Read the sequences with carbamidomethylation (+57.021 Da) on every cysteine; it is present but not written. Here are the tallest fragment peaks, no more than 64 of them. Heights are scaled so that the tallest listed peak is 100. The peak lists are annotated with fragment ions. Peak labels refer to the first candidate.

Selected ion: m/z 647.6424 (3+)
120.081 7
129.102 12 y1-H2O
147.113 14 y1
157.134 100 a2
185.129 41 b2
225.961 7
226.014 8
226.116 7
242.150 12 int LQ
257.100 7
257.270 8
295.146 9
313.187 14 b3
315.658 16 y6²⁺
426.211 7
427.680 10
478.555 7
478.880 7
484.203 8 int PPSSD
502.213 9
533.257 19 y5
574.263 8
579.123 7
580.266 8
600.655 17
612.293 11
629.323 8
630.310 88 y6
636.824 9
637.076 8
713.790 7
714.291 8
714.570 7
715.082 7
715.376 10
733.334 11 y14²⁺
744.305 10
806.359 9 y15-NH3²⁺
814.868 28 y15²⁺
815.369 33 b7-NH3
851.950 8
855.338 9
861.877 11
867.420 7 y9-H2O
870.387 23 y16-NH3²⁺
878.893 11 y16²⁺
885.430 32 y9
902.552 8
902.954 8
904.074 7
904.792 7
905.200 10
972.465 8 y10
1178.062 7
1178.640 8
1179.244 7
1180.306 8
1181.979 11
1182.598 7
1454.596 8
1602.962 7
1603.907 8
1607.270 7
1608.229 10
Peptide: ALQYNQNHSPGTPPSSDK [very strong]
Formula: C82H125N25O30; Mass error: +1.5 ppm; Explained intensity: 56%; Backbone bonds with an ion: 8 of 17; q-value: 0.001; Protein: Branched-chain-amino-acid aminotransferase (A0A0F7SL73); Position in protein: 60-77; Organism: Phaffia rhodozyma; Precursor neutral mass: 1939.905 Da; Order not shown by the fragments: A1-L2, N5-H8, P10-T12, P14-D17

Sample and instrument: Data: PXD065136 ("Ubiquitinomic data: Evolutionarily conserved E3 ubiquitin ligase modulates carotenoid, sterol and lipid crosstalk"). Sampled organism(s): Phaffia rhodozyma. Sample conditions: strain: CBS 6938; genotype: wild type; material: cells; time: 12 h culture; extract: K-ε-GG ubiquitin remnant peptide enrichment. The protein sample was treated with trypsin for digestion. Which instrument and fragmentation? Q Exactive HF-X and HCD.